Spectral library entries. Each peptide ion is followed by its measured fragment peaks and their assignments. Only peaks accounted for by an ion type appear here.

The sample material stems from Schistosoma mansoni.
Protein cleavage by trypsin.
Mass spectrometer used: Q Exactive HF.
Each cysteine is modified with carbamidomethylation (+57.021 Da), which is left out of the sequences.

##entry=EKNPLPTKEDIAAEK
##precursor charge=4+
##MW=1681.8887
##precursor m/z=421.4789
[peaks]
#1 129.102 ... 100 (y1-H2O)
#2 130.086 ... 11 (y1-NH3)
#3 147.113 ... 18 (y1)
#4 171.112 ... 20 (PT-CO internal)
#5 199.108 ... 10 (PT internal)
#6 226.118 ... 2 (b4-H2O++)
#7 226.611 ... 2 (b4-NH3++)
#8 230.149 ... 5 (a2)
#9 240.133 ... 33 (b2-H2O)
#10 258.144 ... 20 (b2)
#11 276.155 ... 6 (y2)
#12 308.195 ... 2 (PLP internal)
#13 327.202 ... 3 (PTK internal)
#14 347.193 ... 10 (y3)
#15 354.176 ... 17 (b3-H2O)
#16 372.187 ... 21 (b3)
#17 418.227 ... 17 (y4)
#18 429.197 ... 2 (EDIA internal)
#19 443.238 ... 8 (y8-H2O++)
#20 451.229 ... 16 (b4-H2O)
#21 452.211 ... 20 (b4-NH3)
#22 456.244 ... 3 (PTKE internal)
#23 469.240 ... 8 (b4)
#24 474.220 ... 3 (TKED internal)
#25 531.315 ... 13 (y5)
#26 551.293 ... 12 (y10++)
#27 571.273 ... 3 (PTKED internal)
#28 646.341 ... 13 (y6)
#29 757.372 ... 12 (y7-H2O)
#30 775.381 ... 45 (y7)
#31 903.476 ... 42 (y8)
#32 1004.525 ... 32 (y9)
END
Probability correct: 99%

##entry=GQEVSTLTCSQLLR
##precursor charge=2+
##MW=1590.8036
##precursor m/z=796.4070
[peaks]
#1 169.061 ... 10 (b2-NH3)
#2 175.119 ... 7 (y1)
#3 186.087 ... 40 (b2)
#4 258.108 ... 4 (QE internal)
#5 298.103 ... 5 (b3-NH3)
#6 315.129 ... 27 (b3)
#7 397.169 ... 3 (b4-NH3)
#8 401.286 ... 3 (y3)
#9 616.374 ... 6 (y5)
#10 776.408 ... 15 (y6)
#11 877.453 ... 48 (y7)
#12 990.535 ... 24 (y8)
#13 1091.583 ... 26 (y9)
#14 1178.617 ... 100 (y10)
#15 1277.683 ... 26 (y11)
#16 1406.726 ... 18 (y12)
END
Probability correct: 99%

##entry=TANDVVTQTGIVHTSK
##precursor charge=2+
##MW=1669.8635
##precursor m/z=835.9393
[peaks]
#1 145.096 ... 20 (a2)
#2 173.092 ... 26 (b2)
#3 186.087 ... 6 (AN internal)
#4 201.122 ... 4 (VT internal)
#5 230.077 ... 16 (ND internal)
#6 234.145 ... 4 (y2)
#7 237.136 ... 2 (VH internal)
#8 239.113 ... 4 (HT internal)
#9 272.160 ... 3 (TGI internal)
#10 287.135 ... 5 (b3)
#11 301.114 ... 11 (AND internal)
#12 329.145 ... 21 (NDV internal)
#13 335.191 ... 10 (y3)
#14 384.152 ... 9 (b4-H2O)
#15 400.182 ... 3 (ANDV internal)
#16 402.163 ... 50 (b4)
#17 415.219 ... 3 (DVVT internal)
#18 454.240 ... 7 (y4-H2O)
#19 472.251 ... 38 (y4)
#20 473.234 ... 6 (a5)
#21 483.219 ... 11 (b5-H2O)
#22 501.230 ... 14 (b5)
#23 571.319 ... 21 (y5)
#24 600.298 ... 5 (b6)
#25 684.403 ... 4 (y6)
#26 741.423 ... 19 (y7)
#27 842.470 ... 41 (y8)
#28 953.509 ... 17 (y9-NH3)
#29 970.530 ... 11 (y9)
#30 1053.570 ... 15 (y10-H2O)
#31 1071.576 ... 100 (y10)
#32 1152.628 ... 11 (y11-H2O)
#33 1170.648 ... 51 (y11)
#34 1269.715 ... 7 (y12)
END
Probability correct: 99%